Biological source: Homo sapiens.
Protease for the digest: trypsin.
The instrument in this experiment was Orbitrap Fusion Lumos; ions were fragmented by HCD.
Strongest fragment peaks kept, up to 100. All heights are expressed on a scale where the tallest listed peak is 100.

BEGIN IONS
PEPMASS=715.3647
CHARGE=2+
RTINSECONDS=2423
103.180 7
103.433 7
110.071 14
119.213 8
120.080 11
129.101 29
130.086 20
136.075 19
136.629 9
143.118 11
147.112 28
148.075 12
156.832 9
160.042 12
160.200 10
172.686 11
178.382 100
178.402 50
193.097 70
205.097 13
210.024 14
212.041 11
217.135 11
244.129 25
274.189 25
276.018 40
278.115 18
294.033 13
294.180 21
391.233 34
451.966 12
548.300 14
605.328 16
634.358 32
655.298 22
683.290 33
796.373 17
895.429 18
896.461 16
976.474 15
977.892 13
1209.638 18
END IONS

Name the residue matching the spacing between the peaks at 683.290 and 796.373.
The residue mass of leucine or isoleucine (L/I) is 113.084, which matches the gap of 113.083.

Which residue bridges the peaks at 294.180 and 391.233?
Gap: 97.053 | Match: proline (P) | Residue mass: 97.053

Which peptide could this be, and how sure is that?
[+57.0215]-YGGPNHIVGSPFK [strong, 85%]

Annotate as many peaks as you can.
{"110.071": "imm H", "120.080": "imm F", "129.101": "y1-H2O", "130.086": "y1-NH3", "136.075": "imm Y", "147.112": "y1", "193.097": "a1", "244.129": "VGS internal", "278.115": "b2", "294.180": "y2", "391.233": "y3", "548.300": "y10++", "605.328": "y12++", "634.358": "y6", "655.298": "a6", "683.290": "b6", "796.373": "b7", "895.429": "b8", "1209.638": "y12"}

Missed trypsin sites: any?
No site was missed.

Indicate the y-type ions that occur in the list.
y1, y2, y3, y6, y10 and y12.

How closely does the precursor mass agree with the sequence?
Referenced to the computed m/z of 715.3648, the error is -0.1 ppm.

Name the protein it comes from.
Filamin-B (FLNB, O75369), residues 2456 to 2468.